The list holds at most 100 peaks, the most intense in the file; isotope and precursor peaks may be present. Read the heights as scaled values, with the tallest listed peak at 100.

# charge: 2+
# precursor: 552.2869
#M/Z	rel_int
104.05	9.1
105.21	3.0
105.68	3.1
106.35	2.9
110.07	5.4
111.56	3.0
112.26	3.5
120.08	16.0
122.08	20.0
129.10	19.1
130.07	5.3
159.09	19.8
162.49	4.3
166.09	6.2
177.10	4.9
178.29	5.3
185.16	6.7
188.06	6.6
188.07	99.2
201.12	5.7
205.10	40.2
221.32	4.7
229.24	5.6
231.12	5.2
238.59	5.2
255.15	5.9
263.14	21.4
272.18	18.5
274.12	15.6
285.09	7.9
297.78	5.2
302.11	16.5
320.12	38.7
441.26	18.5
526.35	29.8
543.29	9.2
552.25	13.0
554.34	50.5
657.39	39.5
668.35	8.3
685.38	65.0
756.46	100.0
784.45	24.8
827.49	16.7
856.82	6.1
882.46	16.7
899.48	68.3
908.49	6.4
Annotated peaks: M immonium = 104.05; W immonium = 159.09; y1 = 205.10; internal MV = 231.12; y2-H2O = 302.11; y2 = 320.12; b4 = 441.26; a5 = 526.35; p-H2O++ = 543.29; b5 = 554.34; a6 = 657.39; b6-NH3 = 668.35; b6 = 685.38; a7 = 756.46; b7 = 784.45; b8-NH3 = 882.46; b8 = 899.48
Putative peptide: RIGNLMVDW (0.99)
Modified residues: none
Elemental formula: C49H78N14O13S
Matched intensity: 61%
Protein match: Ribosome production factor 2 homolog (Y54E10A.10, Q9N3F0)
Protein's organism: Caenorhabditis elegans
Precursor neutral mass: 1102.559 Da

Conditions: Sampled organism(s): Caenorhabditis elegans. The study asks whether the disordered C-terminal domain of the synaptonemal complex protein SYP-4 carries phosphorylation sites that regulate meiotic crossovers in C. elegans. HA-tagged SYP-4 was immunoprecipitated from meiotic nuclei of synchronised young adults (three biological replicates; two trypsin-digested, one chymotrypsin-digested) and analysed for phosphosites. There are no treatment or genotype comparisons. Meiotic nuclei isolated from young adults; anti-HA immunoprecipitation of SYP-4::HA, SDS-PAGE, in-gel trypsin or chymotrypsin digestion; nanoLC C18 (HSS T3) coupled to Orbitrap Fusion Lumos, positive mode, data-dependent MS/MS; Mascot search with phospho (STY). The sample: strain: syp-4::ha(ie29); gfp::cosa-1(meIs8); genotype: HA-tagged SYP-4, GFP-tagged COSA-1; material: meiotic nuclei from germline; time: young adult (48 hours after L1); medium: peptone-enriched nematode growth medium with E. coli OP50; treatment: bait: anti-HA antibody (SYP-4::HA); extract: anti-HA immunoprecipitation, in-gel digestion. Protease used: chymotrypsin.